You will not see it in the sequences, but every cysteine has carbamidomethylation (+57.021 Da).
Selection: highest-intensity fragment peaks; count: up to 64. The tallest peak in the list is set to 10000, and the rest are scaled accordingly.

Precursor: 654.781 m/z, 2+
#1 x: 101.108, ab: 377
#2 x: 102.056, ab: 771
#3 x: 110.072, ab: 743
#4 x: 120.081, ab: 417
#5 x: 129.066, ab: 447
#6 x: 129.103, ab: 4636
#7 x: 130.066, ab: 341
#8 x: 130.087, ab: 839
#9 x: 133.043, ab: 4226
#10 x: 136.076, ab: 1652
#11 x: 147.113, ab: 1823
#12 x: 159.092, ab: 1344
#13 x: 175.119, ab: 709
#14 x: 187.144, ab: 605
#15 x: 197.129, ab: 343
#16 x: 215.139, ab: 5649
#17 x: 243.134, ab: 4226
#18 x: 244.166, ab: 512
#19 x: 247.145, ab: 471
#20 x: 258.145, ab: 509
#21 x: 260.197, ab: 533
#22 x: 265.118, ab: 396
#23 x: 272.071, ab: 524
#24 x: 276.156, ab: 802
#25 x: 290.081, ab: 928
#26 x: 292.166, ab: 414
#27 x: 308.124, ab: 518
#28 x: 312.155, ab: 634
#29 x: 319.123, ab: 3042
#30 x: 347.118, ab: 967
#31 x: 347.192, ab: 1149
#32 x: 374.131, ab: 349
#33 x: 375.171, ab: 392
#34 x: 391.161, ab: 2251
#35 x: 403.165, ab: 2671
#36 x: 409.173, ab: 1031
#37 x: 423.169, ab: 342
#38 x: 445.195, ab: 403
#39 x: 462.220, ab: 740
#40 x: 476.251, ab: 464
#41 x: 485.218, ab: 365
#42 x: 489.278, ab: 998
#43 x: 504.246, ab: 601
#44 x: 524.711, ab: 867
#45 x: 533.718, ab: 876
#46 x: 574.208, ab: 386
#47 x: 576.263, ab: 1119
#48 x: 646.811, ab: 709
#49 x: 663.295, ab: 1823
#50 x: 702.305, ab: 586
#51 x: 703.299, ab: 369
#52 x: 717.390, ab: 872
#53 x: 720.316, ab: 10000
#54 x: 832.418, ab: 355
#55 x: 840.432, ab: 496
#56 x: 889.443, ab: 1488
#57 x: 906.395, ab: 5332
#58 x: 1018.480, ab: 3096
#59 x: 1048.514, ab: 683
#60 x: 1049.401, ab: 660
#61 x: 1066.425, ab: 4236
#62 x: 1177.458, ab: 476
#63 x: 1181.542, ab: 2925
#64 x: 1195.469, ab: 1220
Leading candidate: IECWGSNDAEK
How sure: confident
Monoisotopic mass: 1307.5452 Da; Backbone bonds with an ion: 10 of 10; Source protein: Hornerin-like (LOC116306447, A0A6P8J2T0); Residues whose order the peaks leave open: none
Identified fragments:
147.113	y1
276.156	y2
347.192	y3
462.220	y4
576.263	y5
663.295	y6
720.316	y7
906.395	y8
1066.425	y9
533.718	y9++
1195.469	y10
243.134	b2
403.165	b3
129.103	y1-H2O
130.087	y1-NH3
258.145	y2-H2O
445.195	y4-NH3
702.305	y7-H2O
1049.401	y9-NH3
524.711	y9-H2O++
1177.458	y10-H2O
215.139	a2
375.171	a3
272.071	int(EC-H2O)
290.081	int(EC)
319.123	int(CW-CO)
347.118	int(CW)
374.131	int(GSND)
101.108	immonium K
102.056	immonium E
133.043	immonium C(cam)
159.092	immonium W
Likely interfering peptide: KYEGDLDNLSR, charge 2, m/z 655.32; its peaks: y1 175.119, b2 292.166, y4 489.278, y6 717.390, y7 832.418, y8 889.443, y9 1018.480, y10 1181.542

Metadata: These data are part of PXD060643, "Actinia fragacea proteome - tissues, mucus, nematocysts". Sample: Actinia fragacea. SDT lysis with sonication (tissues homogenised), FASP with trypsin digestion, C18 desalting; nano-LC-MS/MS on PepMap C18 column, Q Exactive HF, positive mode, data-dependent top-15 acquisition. Conditions of this sample: extract: SDT buffer protein extract, trypsin digest. Enzyme used for proteolysis: trypsin. Spectra were recorded on Q Exactive HF using HCD fragmentation.